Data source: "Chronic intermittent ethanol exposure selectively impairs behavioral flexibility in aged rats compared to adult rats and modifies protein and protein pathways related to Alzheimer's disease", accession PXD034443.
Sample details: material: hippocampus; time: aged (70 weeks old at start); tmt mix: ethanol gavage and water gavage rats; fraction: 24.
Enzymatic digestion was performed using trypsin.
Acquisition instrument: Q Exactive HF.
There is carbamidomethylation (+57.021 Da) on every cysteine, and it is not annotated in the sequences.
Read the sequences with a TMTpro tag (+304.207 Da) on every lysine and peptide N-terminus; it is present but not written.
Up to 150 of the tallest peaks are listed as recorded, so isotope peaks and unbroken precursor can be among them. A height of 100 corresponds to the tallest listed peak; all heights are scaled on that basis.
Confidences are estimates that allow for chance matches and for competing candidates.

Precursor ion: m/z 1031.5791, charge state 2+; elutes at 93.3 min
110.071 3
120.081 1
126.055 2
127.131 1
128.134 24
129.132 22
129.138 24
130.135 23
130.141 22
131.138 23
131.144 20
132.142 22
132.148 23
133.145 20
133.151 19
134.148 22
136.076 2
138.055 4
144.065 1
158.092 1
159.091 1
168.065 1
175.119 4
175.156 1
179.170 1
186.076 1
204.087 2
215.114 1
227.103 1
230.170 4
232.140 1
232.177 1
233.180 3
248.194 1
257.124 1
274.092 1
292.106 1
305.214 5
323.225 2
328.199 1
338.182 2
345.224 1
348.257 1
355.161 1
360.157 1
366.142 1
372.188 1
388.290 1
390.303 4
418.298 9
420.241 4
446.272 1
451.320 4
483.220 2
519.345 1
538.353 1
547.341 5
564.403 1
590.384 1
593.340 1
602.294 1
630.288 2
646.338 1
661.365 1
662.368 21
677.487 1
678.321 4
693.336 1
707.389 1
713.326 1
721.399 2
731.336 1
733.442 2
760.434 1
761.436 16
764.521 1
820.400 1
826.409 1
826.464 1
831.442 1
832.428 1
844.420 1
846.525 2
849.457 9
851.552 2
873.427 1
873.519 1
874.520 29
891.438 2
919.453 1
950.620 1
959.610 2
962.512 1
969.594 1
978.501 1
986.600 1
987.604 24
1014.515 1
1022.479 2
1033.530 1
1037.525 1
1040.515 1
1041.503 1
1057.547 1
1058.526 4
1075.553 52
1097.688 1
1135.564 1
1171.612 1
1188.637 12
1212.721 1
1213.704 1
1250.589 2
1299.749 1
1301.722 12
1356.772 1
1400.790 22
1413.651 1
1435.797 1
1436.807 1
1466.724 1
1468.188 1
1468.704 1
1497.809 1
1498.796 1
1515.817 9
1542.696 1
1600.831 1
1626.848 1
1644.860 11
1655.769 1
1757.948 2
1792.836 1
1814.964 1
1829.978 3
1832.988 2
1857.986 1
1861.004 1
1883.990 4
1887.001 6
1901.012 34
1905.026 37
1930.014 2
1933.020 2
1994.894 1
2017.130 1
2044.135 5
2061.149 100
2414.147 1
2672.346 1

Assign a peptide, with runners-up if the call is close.
LEDVLIPEQQFTLGR
Certainty: almost certain

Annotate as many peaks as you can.
120.081 [F immonium], 127.131 [tag reporter], 128.134 [tag reporter], 129.132 [tag reporter], 129.138 [tag reporter], 130.135 [tag reporter], 130.141 [tag reporter], 131.138 [tag reporter], 131.144 [tag reporter], 132.142 [tag reporter], 132.148 [tag reporter], 133.145 [tag reporter], 133.151 [tag reporter], 134.148 [tag reporter], 158.092 [y(1)-17], 175.119 [y(1)], 215.114 [y(2)-17], 227.103 [internal PE], 232.140 [y(2)], 257.124 [internal QQ], 305.214 [whole tag], 328.199 [y(3)-17], 345.224 [y(3)], 355.161 [internal PEQ], 390.303 [a(1)], 418.298 [b(1)], 446.272 [y(4)], 483.220 [internal PEQQ], 519.345 [a(2)], 547.341 [b(2)], 593.340 [y(5)], 630.288 [internal PEQQF], 662.368 [b(3)], 721.399 [y(6)], 731.336 [internal PEQQFT], 733.442 [a(4)], 761.436 [b(4)], 831.442 [y(7)-18], 832.428 [y(7)-17], 846.525 [a(5)], 849.457 [y(7)], 874.520 [b(5)], 959.610 [a(6)], 969.594 [b(6)-18], 978.501 [y(8)], 987.604 [b(6)], 1057.547 [y(9)-18], 1058.526 [y(9)-17], 1075.553 [y(9)], 1171.612 [y(10)-17], 1188.637 [y(10)], 1213.704 [b(8)], 1301.722 [y(11)], 1400.790 [y(12)], 1497.809 [y(13)-18], 1498.796 [y(13)-17], 1515.817 [y(13)], 1626.848 [y(14)-18], 1644.860 [y(14)]

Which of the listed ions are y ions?
y1, y2, y3, y4, y5, y6, y7, y8, y9, y10, y11, y12, y13 and y14.

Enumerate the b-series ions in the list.
b1, b2, b3, b4, b5, b6 and b8.